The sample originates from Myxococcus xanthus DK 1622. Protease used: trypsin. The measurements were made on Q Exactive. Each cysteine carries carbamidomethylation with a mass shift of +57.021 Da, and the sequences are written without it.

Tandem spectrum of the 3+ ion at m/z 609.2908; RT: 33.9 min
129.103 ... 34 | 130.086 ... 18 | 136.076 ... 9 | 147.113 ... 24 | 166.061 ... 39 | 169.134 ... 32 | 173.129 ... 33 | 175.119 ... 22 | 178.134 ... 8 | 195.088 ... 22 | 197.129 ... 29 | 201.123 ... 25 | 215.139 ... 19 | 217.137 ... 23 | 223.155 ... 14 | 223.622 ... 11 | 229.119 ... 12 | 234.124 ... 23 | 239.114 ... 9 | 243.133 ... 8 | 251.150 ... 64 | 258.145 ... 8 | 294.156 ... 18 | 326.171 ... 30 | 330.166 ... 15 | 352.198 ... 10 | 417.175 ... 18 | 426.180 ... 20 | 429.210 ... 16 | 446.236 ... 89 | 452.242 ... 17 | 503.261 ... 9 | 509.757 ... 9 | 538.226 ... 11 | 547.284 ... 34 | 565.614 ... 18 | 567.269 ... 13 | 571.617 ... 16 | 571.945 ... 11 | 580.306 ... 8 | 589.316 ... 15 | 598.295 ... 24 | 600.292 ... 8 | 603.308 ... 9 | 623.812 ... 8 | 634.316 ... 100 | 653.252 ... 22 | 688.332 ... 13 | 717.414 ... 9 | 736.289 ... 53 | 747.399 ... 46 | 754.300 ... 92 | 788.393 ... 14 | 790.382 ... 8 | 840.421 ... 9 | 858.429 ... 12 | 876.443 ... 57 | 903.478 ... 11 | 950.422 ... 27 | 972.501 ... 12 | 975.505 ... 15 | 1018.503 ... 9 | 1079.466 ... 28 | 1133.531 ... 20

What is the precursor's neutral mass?
Neutral mass = 3 × (m/z − 1.00728) = 1824.851 Da.

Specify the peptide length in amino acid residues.
17 amino acid residues.

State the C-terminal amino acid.
R (arginine).

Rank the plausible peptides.
GHVDEDTPVELSTPSSR
Match probability: 0.99

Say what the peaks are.
634.316 y6
754.300 b7
446.236 y4
876.443 y8
736.289 b7-18
747.399 y7
547.284 y5
173.129 int(LS-28)
169.134 int(PV-28)
326.171 int(PVE)
197.129 int(PV)
1079.466 b10
950.422 b9
201.123 int(LS)
653.252 b6
195.088 b2
175.119 y1
426.180 b8(2+)
215.139 int(EL-28)
294.156 b3
417.175 b8-18(2+)
429.210 y4-17
330.166 int(ELS)
975.505 y9
858.429 y8-18
229.119 int(VE)
223.622 y4(2+)
538.226 b5
243.133 int(EL)

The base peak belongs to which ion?
You are looking at y6 at m/z 634.316, which corresponds to the last 6 residues (STPSSR), charge 1+.

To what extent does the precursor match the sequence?
The computed m/z is 609.2903; the error is therefore +0.9 ppm.

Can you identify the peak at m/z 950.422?
m/z: 950.422 | Ion: b9 | Description: the first 9 residues (GHVDEDTPV), charge 1+